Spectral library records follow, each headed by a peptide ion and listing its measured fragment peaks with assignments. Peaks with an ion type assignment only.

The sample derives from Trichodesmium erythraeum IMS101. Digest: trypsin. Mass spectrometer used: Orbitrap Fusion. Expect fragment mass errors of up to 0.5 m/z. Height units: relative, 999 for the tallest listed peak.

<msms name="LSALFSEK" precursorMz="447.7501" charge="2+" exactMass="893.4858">
<mass>129.0 147.1 173.1 183.0 201.1 254.1 258.1 272.1 276.1 363.1 492.2 510.2 511.1 623.3 694.3 781.3</mass>
<height>662 530 459 274 341 382 340 342 255 999 181 763 295 330 482 700</height>
<annotation>"y1-H2O" "y1" "a2" "b2-H2O" "b2" "b3-H2O" "y2-H2O" "b3" "y2" "y3" "y4-H2O" "y4" "y4 13C" "y5" "y6" "y7"</annotation>
</msms>
Estimated confidence: 99%

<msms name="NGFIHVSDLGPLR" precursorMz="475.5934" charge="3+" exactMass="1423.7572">
<mass>157.0 175.1 193.1 270.2 285.0 288.1 368.2 385.2 386.2 425.2 442.2 443.1 497.2 552.2 555.2 556.2 670.3 757.3 758.3 856.4 857.3 993.4</mass>
<height>72 355 205 144 89 144 86 399 88 103 999 195 135 145 488 133 89 534 180 379 136 78</height>
<annotation>"y1-H2O" "y1" "y3++" "y2-H2O" "b5++" "y2" "y3-NH3" "y3" "y3 13C" "y4-NH3" "y4" "y4 13C" "y9++" "b5-NH3" "y5" "y5 13C" "y6" "y7" "y7 13C" "y8" "y8 13C" "y9"</annotation>
</msms>
Estimated confidence: 99%

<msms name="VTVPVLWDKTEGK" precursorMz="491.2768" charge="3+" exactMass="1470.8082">
<mass>159.1 173.1 183.1 201.1 204.1 272.1 282.1 315.1 316.1 333.1 434.1 488.7 538.2 544.2 562.3 563.3 586.7 659.3 660.2 677.3 678.3 845.3 863.3 864.3 976.4 977.4 1075.5 1076.4 1172.6 1173.5</mass>
<height>80 769 434 371 302 79 169 81 82 119 303 135 109 120 396 159 512 81 93 445 121 117 873 448 999 553 261 176 215 136</height>
<annotation>"imm W" "a2" "b2-H2O" "b2" "y2" "a3" "b3-H2O" "y3-H2O" "y3-NH3" "y3" "y4" "y8++" "y9++" "y5-H2O" "y5" "y5 13C" "y10++" "y6-H2O" "y6-NH3" "y6" "y6 13C" "y7-H2O" "y7" "y7 13C" "y8" "y8 13C" "y9" "y9 13C" "y10" "y10 13C"</annotation>
</msms>
Estimated confidence: 99%

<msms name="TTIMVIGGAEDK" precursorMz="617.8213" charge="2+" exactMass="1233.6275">
<mass>129.1 147.1 175.1 185.1 203.1 245.1 262.1 298.1 316.1 373.1 447.1 448.2 462.1 519.2 558.2 576.2 577.1 689.3 690.3 788.3 789.3 919.4 920.3 1032.4 1033.4</mass>
<height>210 173 266 252 264 166 147 439 212 145 496 160 132 212 290 999 161 678 187 670 201 496 207 186 101</height>
<annotation>"y1-H2O" "y1" "a2" "b2-H2O" "b2" "y2-NH3" "y2" "b3-H2O" "b3" "y3-H2O" "b4" "b4 13C" "y4" "y5" "y6-H2O or y11-H2O++" "y6" "y6 13C" "y7" "y7 13C" "y8" "y8 13C" "y9" "y9 13C" "y10" "y10 13C"</annotation>
</msms>
Estimated confidence: 99%

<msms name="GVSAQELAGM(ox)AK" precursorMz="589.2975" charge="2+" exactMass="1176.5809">
<mass>129.1 147.2 157.1 226.0 244.1 365.1 368.3 404.2 415.2 422.1 423.2 425.3 493.2 561.2 606.2 728.3 735.3 736.4 863.4 934.4</mass>
<height>680 229 594 573 361 289 204 261 240 999 392 210 558 375 506 215 734 248 362 307</height>
<annotation>"a2" "y1" "b2" "b3-H2O" "b3" "y3" "y7++" "y4-H2O" "a5" "y4" "y4 13C" "b5-H2O" "y5" "y11++" "y6" "a8" "y7" "y7 13C" "y8" "y9"</annotation>
</msms>
Estimated confidence: 99%